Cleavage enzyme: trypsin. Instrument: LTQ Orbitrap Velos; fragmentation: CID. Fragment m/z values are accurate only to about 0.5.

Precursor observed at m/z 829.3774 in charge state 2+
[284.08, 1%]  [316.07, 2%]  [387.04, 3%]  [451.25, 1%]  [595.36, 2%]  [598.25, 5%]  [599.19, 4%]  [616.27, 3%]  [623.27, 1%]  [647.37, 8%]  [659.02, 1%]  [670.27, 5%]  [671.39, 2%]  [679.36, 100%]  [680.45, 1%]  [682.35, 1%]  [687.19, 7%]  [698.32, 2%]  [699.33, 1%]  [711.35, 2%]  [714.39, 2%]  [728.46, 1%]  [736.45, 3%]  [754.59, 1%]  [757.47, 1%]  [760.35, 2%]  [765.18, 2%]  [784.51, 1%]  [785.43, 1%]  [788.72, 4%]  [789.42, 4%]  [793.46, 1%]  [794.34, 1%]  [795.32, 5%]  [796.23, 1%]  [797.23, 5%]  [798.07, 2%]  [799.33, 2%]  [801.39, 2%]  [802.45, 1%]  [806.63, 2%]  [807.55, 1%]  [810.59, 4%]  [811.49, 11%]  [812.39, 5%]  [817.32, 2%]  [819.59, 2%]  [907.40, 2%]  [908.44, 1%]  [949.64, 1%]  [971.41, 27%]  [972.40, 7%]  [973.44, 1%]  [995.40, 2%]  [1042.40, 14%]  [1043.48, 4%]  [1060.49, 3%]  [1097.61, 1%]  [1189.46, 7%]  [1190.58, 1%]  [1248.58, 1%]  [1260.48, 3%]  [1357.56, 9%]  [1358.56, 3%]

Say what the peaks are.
{"y11++": 679.36, "y7": 971.41, "y8": 1042.40, "y11": 1357.56, "y7 13C": 972.40, "b6": 687.19, "y10": 1260.48, "y12++": 736.45, "b9": 1060.49, "y11 13C": 1358.56, "b5": 616.27, "y5": 711.35}

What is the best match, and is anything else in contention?
WNPAM(+15.99)APYIFM(+15.99)ER (firm)

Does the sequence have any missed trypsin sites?
No missed sites.

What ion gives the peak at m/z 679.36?
The ion observed at m/z 679.36 is y11++. It represents the last 11 residues (PAMAPYIFMER), charge 2+.

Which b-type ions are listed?
b5, b6 and b9.

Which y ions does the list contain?
y5, y7, y8, y10, y11 and y12.